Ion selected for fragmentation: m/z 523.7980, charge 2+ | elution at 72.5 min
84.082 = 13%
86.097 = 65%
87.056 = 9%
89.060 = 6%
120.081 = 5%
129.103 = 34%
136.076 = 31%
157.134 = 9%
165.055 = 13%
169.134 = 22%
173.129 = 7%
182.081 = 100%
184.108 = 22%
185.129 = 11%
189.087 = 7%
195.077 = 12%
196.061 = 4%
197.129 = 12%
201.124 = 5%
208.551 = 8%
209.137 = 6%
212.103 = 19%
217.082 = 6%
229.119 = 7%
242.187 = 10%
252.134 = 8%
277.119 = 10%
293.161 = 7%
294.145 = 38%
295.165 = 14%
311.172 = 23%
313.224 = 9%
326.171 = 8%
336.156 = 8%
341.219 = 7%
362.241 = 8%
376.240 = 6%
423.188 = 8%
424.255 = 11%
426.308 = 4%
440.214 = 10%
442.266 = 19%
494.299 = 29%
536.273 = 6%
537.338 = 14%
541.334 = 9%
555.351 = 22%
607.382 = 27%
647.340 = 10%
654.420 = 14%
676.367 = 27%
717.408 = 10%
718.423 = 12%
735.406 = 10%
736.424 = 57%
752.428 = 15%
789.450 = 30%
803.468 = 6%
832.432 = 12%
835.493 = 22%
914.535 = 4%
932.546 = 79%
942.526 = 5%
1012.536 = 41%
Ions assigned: 84.082 (K-17 immonium), 86.097 (L/I immonium), 87.056 (a1), 136.076 (Y immonium), 157.134 (int(AL-28)), 169.134 (int(PV-28)), 182.081 (y1), 184.108 (a2), 185.129 (int(AL)), 195.077 (b2-17), 197.129 (int(PV)), 201.124 (int(VE-28)), 212.103 (b2), 229.119 (int(VE)), 242.187 (int(LK)), 293.161 (b3-18), 294.145 (b3-17), 295.165 (y2), 311.172 (b3), 313.224 (int(LKA)), 326.171 (int(PVE)), 423.188 (b4-17), 424.255 (b8-18^2), 426.308 (int(LKAL)), 440.214 (b4), 442.266 (int(ELKA)), 494.299 (y4), 536.273 (b5-17), 607.382 (y5), 735.406 (b7-17), 736.424 (y6), 752.428 (b7), 835.493 (y7), 914.535 (y8-18), 932.546 (y8)
Possible sequences:
- NPVELKALY [99%]
PTMs: none; Chemical formula: C49H79N11O14; Explained intensity: 68%; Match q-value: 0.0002; Neutral mass: 1045.581 Da

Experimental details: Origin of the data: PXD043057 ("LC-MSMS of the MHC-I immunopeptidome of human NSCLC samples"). The sample under study is from Homo sapiens. Enzyme: none (no digestion step). The instrument was orbitrap.